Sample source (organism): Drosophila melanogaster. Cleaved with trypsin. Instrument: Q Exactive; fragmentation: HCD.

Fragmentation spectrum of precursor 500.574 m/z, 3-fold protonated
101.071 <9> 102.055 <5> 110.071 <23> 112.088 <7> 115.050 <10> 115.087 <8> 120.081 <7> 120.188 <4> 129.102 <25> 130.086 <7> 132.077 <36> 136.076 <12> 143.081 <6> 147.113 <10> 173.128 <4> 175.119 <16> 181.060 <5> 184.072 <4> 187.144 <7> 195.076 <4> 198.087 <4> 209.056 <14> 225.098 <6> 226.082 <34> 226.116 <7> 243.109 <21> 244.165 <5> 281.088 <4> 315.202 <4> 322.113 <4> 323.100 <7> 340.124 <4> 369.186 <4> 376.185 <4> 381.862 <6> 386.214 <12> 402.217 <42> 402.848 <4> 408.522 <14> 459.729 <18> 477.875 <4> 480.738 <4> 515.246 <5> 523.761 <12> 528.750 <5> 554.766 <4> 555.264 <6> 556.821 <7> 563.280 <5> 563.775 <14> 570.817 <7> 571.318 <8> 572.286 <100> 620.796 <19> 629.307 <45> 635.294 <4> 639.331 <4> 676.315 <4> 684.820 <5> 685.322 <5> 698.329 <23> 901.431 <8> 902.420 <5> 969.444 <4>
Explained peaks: y1 = 175.119 | y3 = 386.214 | y6^2 = 402.217 | y7^2 = 459.729 | y8^2 = 523.761 | y9^2 = 572.286 | y9^3 = 381.862 | y10^2 = 629.307 | b2 = 243.109 | y3-17 = 369.186 | y5-17 = 639.331 | y7-17 = 901.431 | y8-17^2 = 515.246 | y9-18^2 = 563.280 | y9-17^2 = 563.775 | y10-17^2 = 620.796 | y11-17^2 = 684.820 | b2-18 = 225.098 | b2-17 = 226.082 | b3-17 = 340.124 | int(PQ) = 226.116 | Q immonium = 101.071 | R-17 immonium = 112.088 | F immonium = 120.081 | y11-17^2 iso1 = 685.322
Peptide: NQNPQDFNRPNR [0.99]
Explained intensity: 56%
Measured neutral mass: 1498.700 Da
Order not shown by the fragments: N1-Q2, F7-R9, P10-N11